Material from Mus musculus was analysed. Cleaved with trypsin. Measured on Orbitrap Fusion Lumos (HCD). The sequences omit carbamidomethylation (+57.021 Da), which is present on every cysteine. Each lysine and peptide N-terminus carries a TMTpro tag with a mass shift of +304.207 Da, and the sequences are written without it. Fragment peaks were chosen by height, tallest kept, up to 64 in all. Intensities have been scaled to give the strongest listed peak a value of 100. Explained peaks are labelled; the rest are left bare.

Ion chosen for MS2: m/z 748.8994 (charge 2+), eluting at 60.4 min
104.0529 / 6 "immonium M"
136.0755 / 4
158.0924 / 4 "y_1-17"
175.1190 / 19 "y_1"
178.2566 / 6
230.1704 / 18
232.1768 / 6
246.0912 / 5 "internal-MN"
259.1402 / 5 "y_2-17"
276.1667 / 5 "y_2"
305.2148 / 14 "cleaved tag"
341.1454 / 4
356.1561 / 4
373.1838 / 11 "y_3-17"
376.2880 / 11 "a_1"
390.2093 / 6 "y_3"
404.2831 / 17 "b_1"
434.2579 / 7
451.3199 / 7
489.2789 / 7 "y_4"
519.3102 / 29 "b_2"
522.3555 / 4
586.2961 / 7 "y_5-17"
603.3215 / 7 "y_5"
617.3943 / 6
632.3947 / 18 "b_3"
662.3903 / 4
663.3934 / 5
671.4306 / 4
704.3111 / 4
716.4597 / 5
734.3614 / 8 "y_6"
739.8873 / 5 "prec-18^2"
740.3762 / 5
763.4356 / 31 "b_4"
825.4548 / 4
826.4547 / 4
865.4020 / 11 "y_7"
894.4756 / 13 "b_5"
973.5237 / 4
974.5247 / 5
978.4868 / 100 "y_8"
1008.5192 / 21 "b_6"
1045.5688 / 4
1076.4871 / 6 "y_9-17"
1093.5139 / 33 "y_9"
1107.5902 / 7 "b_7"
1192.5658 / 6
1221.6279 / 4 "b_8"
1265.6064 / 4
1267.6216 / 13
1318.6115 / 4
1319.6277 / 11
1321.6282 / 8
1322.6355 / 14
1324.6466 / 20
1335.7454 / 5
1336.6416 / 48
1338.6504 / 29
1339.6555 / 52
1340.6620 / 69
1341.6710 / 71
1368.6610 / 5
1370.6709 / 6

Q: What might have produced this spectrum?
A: VDLMMNVNTR (high)

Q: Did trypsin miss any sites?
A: None were missed.